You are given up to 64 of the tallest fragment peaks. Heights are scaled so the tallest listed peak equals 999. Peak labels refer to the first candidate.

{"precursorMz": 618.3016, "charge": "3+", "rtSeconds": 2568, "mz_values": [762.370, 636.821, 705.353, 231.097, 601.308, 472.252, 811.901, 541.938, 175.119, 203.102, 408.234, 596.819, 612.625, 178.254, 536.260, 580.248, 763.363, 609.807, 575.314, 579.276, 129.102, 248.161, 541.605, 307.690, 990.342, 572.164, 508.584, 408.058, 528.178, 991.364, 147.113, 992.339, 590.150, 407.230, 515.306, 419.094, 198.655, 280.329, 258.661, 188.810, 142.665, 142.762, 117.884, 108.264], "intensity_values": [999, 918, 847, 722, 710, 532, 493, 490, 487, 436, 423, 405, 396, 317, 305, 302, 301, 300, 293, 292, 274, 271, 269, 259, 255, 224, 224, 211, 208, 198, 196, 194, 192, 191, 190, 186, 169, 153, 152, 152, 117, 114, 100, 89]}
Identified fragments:
y1: 175.119
y4: 515.306
y5++: 307.690
y10++: 601.308
y11++: 636.821
y12++: 705.353
y13++: 762.370
y13+++: 508.584
y14++: 811.901
y14+++: 541.605
b2: 231.097
a2: 203.102
prec-NH3+++: 612.625
y14+++ 13C: 541.938
Putative IDs:
1. TEVNHANTNEEVPSRR, 0.99
PTMs: none; Calculated monoisotopic mass: 1851.8824 Da; Share of listed intensity explained: 51%; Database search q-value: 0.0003; Measured neutral mass: 1851.883 Da; Residues the ladder does not order: T1-E2, N7-E11, P13-R15

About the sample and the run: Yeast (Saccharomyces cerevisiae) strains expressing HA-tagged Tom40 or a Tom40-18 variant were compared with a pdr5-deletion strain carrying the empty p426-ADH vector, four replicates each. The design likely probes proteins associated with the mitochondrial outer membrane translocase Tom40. Digestion enzyme: trypsin. Which fragmentation method? HCD.